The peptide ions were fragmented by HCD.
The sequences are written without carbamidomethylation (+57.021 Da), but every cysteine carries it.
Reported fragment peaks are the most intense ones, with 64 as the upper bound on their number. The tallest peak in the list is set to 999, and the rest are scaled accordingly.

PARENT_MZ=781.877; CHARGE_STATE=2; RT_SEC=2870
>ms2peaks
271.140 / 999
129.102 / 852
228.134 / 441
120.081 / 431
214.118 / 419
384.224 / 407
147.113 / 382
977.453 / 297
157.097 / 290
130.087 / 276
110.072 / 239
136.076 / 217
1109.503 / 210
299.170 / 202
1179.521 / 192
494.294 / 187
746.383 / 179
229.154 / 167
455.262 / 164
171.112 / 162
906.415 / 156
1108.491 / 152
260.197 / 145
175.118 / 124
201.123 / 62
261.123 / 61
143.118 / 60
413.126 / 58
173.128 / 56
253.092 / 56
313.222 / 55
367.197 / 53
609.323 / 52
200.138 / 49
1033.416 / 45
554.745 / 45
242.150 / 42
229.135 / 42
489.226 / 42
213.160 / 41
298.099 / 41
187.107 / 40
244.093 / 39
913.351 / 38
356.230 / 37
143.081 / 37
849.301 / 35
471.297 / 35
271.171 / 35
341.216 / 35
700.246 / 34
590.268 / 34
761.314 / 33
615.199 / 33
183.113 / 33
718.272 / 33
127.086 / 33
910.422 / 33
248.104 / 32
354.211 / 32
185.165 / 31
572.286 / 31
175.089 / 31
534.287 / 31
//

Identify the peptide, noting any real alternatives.
[+43.0058]-IGGLAMACHDSFLK - 0.99

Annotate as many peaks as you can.
y1 (147.113); y2 (260.197); y4 (494.294); y5 (609.323); y6 (746.383); y7 (906.415); y8 (977.453); y8^2 (489.226); y9 (1108.491); y9^2 (554.745); y10 (1179.521); y10^2 (590.268); b1 (157.097); b2 (214.118); b3 (271.140); b4 (384.224); b5 (455.262); y1-NH3 (130.087); a1 (129.102); a4 (356.230); int GL-CO (143.118); int GL (171.112); int GGL (228.134); int GLA (242.150); int HD (253.092); int CH (298.099); int GGLA (299.170); int CHD (413.126); imm(H) (110.072); imm(F) (120.081); y9 13C (1109.503)

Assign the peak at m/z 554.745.
m/z 554.745 is labelled y9^2, which refers to the last 9 residues (MACHDSFLK), charge 2+.